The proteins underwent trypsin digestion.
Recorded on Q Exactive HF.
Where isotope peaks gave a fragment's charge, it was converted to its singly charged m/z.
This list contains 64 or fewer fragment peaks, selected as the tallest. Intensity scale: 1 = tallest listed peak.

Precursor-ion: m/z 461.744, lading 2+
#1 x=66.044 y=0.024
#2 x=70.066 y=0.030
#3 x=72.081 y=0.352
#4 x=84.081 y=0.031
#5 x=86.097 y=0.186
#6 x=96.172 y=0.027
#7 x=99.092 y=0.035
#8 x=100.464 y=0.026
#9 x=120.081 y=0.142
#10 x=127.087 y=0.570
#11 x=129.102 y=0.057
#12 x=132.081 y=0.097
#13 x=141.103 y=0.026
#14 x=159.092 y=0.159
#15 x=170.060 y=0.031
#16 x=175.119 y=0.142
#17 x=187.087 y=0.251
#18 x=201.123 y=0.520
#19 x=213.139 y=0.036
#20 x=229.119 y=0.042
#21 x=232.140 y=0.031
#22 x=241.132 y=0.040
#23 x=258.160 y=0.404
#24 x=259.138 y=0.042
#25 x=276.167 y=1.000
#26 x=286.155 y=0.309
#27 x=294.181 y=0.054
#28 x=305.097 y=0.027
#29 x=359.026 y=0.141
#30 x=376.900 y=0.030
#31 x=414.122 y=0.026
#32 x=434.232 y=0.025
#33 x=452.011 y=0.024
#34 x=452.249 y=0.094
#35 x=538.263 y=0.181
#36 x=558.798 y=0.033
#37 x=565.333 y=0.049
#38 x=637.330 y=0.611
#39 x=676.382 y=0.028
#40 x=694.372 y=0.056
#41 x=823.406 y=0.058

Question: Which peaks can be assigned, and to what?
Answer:
| m/z | ion |
|---|---|
| 175.119 | y1 |
| 276.167 | y2 |
| 538.263 | y4 |
| 637.330 | y5 |
| 823.406 | y6 |
| 286.155 | b2 |
| 259.138 | y2-NH3 |
| 258.160 | a2 |
| 72.081 | imm. V |
| 120.081 | imm. F |
| 159.092 | imm. W |

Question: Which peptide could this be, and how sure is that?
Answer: VWVFDTR
Confidence: 0.98

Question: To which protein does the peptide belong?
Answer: Kelch domain-containing protein (BJF96_g7281, A0A2J8BXE7), residues 252 to 258.

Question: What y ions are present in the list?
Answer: y1, y2, y4, y5 and y6.

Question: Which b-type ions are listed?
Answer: b2.

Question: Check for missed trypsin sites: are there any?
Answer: Missed sites: 0.